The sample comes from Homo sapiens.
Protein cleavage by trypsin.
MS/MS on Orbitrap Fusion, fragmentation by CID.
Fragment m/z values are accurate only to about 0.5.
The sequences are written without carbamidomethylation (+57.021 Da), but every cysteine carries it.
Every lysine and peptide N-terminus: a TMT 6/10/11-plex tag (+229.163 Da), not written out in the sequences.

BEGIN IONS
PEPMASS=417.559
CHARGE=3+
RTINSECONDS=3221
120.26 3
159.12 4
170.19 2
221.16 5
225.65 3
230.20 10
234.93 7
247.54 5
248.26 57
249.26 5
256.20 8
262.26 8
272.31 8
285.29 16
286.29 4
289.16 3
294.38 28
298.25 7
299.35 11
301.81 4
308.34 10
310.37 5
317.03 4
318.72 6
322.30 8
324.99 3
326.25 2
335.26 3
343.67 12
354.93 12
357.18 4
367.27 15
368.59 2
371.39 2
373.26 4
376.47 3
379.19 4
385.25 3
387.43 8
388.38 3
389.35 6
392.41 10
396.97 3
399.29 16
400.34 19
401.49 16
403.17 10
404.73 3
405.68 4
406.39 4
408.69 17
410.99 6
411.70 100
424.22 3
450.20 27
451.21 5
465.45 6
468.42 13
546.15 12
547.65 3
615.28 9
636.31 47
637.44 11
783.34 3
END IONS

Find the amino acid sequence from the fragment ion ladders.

The precursor at m/z 417.559 with charge 3+ has a neutral mass of 1249.655 Da.

y ions, from the C-terminus, starting at water plus a proton (19.018):
y2 322.30: +303.28 = a mass that would fit F + R, or M(+15.99) + R
y3 450.20: +127.90 = Q
y4 636.31: +186.11 = W
Taking the last y ion from MH+ leaves 614.35 = a gap, left open

b series (read from the N-terminus; start 1.007, a proton):
b1 367.27: +366.26 = H with the terminal +229.16
b2 468.42: +101.15 = T
b3 615.28: +146.86 = F

So far the sequence reads HTFWQ(303.28 Da), with masses in place of the unread parts.

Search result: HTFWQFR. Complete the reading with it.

The gap of 303.28 is FR, calculated 303.170.
Peptide mass: 1249.656 Da (calculated).

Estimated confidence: probable
Fragment matches:
- y2 +FR, 322.30
- y3 +Q, 450.20
- y4 +W, 636.31
- y4(2+), 318.72
- b1 +H, 367.27
- b2 +T, 468.42
- b3 +F, 615.28
- b3(2+), 308.34
- b5(2+) +WQ, 465.45
- y5(2+) or b4-18(2+), 392.41
- p-18(3+), 411.70
- imm W, 159.12
- y3 isotope, 451.21
- y4 isotope, 637.44